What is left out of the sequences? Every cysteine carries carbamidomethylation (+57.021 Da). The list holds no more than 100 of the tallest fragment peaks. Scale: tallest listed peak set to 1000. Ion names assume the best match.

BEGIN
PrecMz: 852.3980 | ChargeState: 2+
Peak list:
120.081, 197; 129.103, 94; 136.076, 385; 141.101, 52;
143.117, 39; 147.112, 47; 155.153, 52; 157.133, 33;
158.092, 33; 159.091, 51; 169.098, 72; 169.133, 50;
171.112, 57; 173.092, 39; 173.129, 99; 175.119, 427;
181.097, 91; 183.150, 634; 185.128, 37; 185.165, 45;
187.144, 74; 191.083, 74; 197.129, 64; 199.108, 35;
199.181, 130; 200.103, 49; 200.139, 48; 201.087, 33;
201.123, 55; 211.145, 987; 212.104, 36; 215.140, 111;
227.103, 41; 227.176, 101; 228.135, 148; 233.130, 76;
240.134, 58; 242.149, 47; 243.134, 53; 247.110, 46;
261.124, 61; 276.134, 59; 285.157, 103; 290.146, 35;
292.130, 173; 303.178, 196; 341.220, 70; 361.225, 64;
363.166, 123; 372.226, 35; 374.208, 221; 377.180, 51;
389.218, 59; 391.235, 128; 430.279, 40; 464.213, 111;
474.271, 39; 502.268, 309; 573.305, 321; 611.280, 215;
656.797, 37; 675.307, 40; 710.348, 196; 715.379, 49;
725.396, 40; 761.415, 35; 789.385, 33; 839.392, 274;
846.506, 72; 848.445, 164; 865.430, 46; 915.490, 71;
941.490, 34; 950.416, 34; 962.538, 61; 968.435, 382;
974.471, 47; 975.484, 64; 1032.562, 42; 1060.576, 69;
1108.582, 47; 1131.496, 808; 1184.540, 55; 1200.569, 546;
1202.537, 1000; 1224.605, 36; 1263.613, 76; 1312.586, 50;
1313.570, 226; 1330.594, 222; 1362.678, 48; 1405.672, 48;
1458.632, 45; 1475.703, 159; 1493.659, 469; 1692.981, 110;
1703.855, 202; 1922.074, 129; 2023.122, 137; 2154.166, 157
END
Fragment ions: y1 +R (175.119), y2 +D (290.146), y3 +S (377.180), y4 +S (464.213), y5 +F (611.280), y6 +V (710.348), y7 +E (839.392), y8 +E (968.435), y9 +Y (1131.496), y10 +A (1202.537), y11 +Q (1330.594), y12 +Y (1493.659), b2 +[Delta:H(2)C(2)]-LA (211.145), b3 +Y (374.208), b4 +Q (502.268), b5 +A (573.305), y1-NH3 (158.092), y8-H2O (950.416), y11-H2O (1312.586), y11-NH3 (1313.570), y11-H2O++ (656.797), a2 (183.150), a4 (474.271), internal QA (200.103), internal YQ (292.130), internal AYQ (363.166), immonium F (120.081), immonium Y (136.076)
Proposed peptide: [Delta:H(2)C(2)]-LAYQAYEEVFSSDR - strong, 85%
Modifications: an acetaldehyde adduct on the N-terminus | Mass error: -1.4 ppm | Share of listed intensity explained: 59% | Bond coverage: 12 of 13 | Organism: Streptomyces rimosus

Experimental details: Species of origin: Streptomyces rimosus subsp. rimosus. The enzyme used for digestion was trypsin. Instrument for these spectra: Q Exactive HF. Fragment peaks have been charge-reduced to 1+ wherever their charge could be determined.